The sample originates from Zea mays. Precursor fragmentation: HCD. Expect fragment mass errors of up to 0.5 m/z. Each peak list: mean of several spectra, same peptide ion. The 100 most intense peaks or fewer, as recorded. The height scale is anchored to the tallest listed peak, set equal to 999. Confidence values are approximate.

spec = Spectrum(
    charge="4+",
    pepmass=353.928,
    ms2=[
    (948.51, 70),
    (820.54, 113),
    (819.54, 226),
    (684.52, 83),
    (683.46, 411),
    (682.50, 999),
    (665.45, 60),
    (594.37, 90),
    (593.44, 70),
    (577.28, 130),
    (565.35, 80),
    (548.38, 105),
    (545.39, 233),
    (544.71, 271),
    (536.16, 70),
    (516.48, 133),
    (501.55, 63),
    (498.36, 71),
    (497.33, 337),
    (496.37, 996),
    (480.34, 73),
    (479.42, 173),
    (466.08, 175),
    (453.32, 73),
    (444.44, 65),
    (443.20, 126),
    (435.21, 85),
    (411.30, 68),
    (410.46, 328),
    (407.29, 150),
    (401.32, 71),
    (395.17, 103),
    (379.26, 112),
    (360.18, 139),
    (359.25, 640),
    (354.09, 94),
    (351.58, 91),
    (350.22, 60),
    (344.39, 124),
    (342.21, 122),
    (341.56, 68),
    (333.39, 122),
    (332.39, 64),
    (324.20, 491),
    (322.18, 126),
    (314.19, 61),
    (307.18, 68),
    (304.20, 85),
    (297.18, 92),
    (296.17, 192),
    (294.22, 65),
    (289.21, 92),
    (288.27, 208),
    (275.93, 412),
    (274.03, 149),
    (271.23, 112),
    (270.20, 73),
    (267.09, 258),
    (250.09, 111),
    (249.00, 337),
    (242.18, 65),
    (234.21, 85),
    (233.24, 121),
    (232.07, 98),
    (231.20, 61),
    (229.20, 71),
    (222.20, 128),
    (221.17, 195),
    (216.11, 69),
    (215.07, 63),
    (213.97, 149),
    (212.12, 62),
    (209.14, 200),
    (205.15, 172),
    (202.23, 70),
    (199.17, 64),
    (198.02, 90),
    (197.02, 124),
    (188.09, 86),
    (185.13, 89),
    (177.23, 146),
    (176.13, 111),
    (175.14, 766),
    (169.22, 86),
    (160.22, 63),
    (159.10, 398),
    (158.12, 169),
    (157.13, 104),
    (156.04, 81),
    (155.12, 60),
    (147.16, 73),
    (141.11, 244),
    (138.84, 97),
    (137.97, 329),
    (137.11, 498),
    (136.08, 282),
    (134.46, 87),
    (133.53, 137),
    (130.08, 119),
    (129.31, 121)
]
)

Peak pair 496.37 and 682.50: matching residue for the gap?
The gap comes to 186.13. The residue that fits is tryptophan (W), residue mass 186.08.

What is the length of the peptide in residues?
Residues: 11.

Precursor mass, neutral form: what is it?
1411.683 Da, the result of (m/z minus 1.00728) times 4.

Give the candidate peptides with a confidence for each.
1. IFGM(ox)EHWHALR (confidence 99%)

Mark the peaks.
y1-H2O (157.13), y1-NH3 (158.12), imm. W (159.10), y1 (175.14), a2 (233.24), y4^2+ (249.00), y2-NH3 (271.23), y2 (288.27), y3 (359.25), y3 isotope (360.18), y6^2+ (410.46), y4 (496.37), y4 isotope (497.33), y8^2+ (548.38), b5 (594.37), y5-NH3 (665.45), y5 (682.50), y5 isotope (683.46), y6 (819.54), y6 isotope (820.54), y7 (948.51)